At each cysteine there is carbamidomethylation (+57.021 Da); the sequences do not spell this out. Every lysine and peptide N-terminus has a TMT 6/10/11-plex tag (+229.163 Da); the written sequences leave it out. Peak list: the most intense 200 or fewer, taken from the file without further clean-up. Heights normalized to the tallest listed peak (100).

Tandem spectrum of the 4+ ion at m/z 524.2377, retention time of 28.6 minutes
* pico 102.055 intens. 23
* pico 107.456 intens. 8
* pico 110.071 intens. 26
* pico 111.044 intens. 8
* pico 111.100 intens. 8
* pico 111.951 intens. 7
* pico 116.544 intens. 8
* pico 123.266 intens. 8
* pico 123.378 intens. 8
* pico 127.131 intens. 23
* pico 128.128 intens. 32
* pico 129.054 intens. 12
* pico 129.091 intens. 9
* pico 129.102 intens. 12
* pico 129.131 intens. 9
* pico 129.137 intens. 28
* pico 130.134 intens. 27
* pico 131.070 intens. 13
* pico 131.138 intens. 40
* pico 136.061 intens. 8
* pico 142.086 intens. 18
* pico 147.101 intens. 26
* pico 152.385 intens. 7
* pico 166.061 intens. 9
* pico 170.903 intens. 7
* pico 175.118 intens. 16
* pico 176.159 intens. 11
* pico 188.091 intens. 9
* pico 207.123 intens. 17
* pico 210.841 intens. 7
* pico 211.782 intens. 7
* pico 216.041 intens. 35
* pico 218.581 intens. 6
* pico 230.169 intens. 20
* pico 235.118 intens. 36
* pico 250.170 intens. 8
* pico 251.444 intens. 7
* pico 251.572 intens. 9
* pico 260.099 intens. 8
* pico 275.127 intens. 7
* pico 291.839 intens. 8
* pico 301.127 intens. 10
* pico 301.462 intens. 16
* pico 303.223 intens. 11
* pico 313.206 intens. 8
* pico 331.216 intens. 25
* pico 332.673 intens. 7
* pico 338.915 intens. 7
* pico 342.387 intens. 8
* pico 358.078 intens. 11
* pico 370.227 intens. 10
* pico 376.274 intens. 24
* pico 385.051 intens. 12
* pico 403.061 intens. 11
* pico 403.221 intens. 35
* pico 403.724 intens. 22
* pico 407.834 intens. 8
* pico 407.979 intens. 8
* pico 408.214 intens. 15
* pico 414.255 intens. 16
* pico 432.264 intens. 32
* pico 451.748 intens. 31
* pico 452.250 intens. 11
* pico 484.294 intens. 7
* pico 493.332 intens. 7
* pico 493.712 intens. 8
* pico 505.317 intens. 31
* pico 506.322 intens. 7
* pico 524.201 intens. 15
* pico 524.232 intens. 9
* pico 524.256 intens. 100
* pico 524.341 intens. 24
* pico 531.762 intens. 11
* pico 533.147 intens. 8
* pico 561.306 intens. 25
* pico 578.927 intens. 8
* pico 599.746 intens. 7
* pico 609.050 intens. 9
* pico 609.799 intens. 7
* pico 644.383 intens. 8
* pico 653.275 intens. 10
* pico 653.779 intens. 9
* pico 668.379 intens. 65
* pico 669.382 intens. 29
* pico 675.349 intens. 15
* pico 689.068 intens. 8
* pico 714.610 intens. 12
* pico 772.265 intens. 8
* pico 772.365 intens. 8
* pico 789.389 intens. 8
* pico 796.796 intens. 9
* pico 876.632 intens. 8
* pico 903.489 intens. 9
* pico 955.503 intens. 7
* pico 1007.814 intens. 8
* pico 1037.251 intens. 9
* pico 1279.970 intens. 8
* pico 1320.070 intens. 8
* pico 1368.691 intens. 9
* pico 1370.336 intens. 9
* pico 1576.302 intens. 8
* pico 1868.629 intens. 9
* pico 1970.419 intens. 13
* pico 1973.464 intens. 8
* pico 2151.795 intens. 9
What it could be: {"TTENNY[Phospho]CPHYEK": "99%"}
Mods: phosphorylation on Y6
Elemental formula: C82[13C]8H135N20[15N]2O31PS
Calculated mass: 2092.9331 Da
Bond coverage: 11 of 11
Protein match: Ephrin-B1 (EFNB1, P98172)
Protein positions: 308-319
Taxon: Homo sapiens
Neutral mass: 2092.922 Da
Order taken from the database: none
Annotation: 102.055 is imm. E; 110.071 is imm. H; 127.131 is reporter; 128.128 is reporter; 129.131 is reporter; 129.137 is reporter; 130.134 is reporter; 131.138 is reporter; 216.041 is imm. Y(ph); 230.169 is intact tag; 303.223 is a_1; 331.216 is b_1; 376.274 is y_1; 403.221 is y_4++; 403.724 is y_4++ isotope; 414.255 is b_2-H2O; 432.264 is b_2; 451.748 is y_5++; 452.250 is y_5++ isotope; 505.317 is y_2; 506.322 is y_2 isotope; 531.762 is y_6++; 561.306 is b_3; 653.275 is y_7++; 653.779 is y_7++ isotope; 668.379 is y_3; 669.382 is y_3 isotope; 675.349 is b_4; 772.365 is b_5-NH3; 789.389 is b_5

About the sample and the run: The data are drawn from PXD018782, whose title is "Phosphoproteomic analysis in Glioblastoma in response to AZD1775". Organism: Homo sapiens. Protein digestion was performed with trypsin. Fragmentation: HCD.